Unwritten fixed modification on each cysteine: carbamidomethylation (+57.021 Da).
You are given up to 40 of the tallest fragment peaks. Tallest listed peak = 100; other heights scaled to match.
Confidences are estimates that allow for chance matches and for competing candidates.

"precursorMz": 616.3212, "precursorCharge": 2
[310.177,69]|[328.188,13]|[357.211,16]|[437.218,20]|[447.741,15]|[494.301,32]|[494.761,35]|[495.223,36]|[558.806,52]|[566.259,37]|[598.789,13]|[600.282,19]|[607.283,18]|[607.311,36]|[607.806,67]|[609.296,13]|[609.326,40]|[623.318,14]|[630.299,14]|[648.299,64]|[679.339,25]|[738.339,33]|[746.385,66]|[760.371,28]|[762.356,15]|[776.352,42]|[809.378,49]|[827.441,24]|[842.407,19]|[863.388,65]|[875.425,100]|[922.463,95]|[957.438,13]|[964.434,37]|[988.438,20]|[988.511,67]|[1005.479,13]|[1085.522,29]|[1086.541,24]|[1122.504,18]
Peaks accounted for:
* 310.18 = y2 +YK
* 494.30 = y4 +AI
* 609.33 = y5 +D
* 746.39 = y6 +H
* 875.43 = y7 +E
* 988.51 = y8 +L
* 494.76 = y8²⁺
* 558.81 = y9²⁺ +K
* 357.21 = b3 +DKL
* 623.32 = b5 +EH
* 738.34 = b6 +D
* 809.38 = b7 +A
* 922.46 = b8 +I
* 1085.52 = b9 +Y
* 607.31 = prec-H2O²⁺
* 607.81 = prec-NH3²⁺
* 437.22 = int. HDAI
* 495.22 = int. LEHD
Peptide matches:
1. DKLEHDAIYK [very strong]
Modified residues: none
Chemical formula: C55H86N14O18
Bonds covered: 9 of 9
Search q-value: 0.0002
Observed mass: 1230.628 Da

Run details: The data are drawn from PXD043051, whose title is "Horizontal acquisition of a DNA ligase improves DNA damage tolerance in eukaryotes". Species sampled: Adineta vaga. Experimental condition: material: whole animal soluble protein extract. The peptides result from digestion with trypsin. Which instrument? timsTOF Pro.